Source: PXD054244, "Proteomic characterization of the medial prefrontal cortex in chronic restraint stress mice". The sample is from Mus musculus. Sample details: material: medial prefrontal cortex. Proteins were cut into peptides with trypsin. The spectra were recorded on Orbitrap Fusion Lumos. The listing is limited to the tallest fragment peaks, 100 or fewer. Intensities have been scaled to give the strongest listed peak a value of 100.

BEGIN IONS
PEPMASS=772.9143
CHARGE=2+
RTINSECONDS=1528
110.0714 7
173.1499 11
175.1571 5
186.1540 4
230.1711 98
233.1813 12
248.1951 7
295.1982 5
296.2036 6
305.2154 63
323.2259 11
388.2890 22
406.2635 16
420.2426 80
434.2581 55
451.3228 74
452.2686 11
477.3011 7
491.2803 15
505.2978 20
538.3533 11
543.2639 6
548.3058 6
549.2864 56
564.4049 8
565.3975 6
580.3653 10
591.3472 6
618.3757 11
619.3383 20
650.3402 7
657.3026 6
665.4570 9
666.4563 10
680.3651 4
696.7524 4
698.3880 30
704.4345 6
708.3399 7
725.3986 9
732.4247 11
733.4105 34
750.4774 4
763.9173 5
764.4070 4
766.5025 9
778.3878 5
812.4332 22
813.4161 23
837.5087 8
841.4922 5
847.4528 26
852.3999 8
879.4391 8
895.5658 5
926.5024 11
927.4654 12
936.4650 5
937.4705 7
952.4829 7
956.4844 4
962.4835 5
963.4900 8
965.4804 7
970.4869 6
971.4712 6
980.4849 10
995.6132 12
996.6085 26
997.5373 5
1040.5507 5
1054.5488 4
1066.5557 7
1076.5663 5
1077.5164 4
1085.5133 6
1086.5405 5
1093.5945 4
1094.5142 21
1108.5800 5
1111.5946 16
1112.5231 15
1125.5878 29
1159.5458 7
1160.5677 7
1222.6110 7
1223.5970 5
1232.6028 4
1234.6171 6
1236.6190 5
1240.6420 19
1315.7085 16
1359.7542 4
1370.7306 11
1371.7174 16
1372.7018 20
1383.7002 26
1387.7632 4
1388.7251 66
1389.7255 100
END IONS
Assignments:
| m/z | ion |
|---|---|
| 420.2426 | b1 |
| 451.3228 | y1 |
| 305.2154 | intact tag |
| 1125.5878 | y7 |
| 1094.5142 | b7 |
| 580.3653 | y2 |
| 852.3999 | b5 |
| 837.5087 | y5 |
| 965.4804 | b6 |
| 708.3399 | b3 |
| 548.3058 | b2 |
| 997.5373 | y6 |
| 763.9173 | prec-18^2+ |
| 1108.5800 | y7-17 |
| 764.4070 | prec-17^2+ |
| 750.4774 | y4 |
Assignment: [TMTpro]-DQC[Carbamidomethyl]SGLEK[TMTpro] (prob. 90%)
Theoretical neutral mass: 1543.8161 Da
Error: -1.4 ppm
Bond coverage: 7 of 7
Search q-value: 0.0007
Protein's organism: Mus musculus
Stretches of unproven order: none